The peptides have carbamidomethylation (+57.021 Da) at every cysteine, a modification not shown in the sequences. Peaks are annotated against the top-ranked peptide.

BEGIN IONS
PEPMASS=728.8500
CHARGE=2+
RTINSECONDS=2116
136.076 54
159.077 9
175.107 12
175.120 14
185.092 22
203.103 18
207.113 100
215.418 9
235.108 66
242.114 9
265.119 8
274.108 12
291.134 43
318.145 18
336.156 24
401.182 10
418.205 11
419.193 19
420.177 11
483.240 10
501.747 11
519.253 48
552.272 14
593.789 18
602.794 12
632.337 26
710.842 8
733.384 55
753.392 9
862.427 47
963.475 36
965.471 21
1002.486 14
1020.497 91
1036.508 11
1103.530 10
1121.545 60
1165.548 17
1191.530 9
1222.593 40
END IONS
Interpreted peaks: y_1 +R at 175.120, y_3 +NE at 418.205, y_4 +T at 519.253, y_5 +I at 632.337, y_6 +T at 733.384, y_7 +E at 862.427, y_8 +T at 963.475, y_9 +G at 1020.497, y_10 +T at 1121.545, y_11 +T at 1222.593, b_2 +AY at 235.108, b_3 +T at 336.156, y_3-NH3 at 401.182, y_9-H2O at 1002.486, y_9-H2O++ at 501.747, y_10-H2O at 1103.530, y_10-H2O++ at 552.272, y_11-H2O++ at 602.794, b_3-H2O at 318.145, b_4-H2O at 419.193, a_2 at 207.113, int(TG) at 159.077, int(TT-CO) at 175.107, int(TT-H2O) at 185.092, int(TT) at 203.103, int(YT) at 265.119, imm. Y at 136.076
Putative IDs: {"AYTTGTETITNER": "near certain"}
PTMs: none
Chemical formula: C60H97N17O25
Calculated mass: 1455.6842 Da
Error: +0.9 ppm
Bond coverage: 10 of 12
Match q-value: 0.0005
From protein: CAB/ELIP/HLIP superfamily of protein (Esi_0256_0036, D7FTS3)
Position in protein: 121-133

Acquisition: Sampled organism(s): Ectocarpus siliculosus. Recorded for this sample: strain: Ec32; material: histones from isolated nuclei; extract: acid-extracted histones, SDS-PAGE gel band, protease digest. For digestion, trypsin was used. Spectra were acquired by HCD fragmentation; the instrument was Q Exactive HF-X.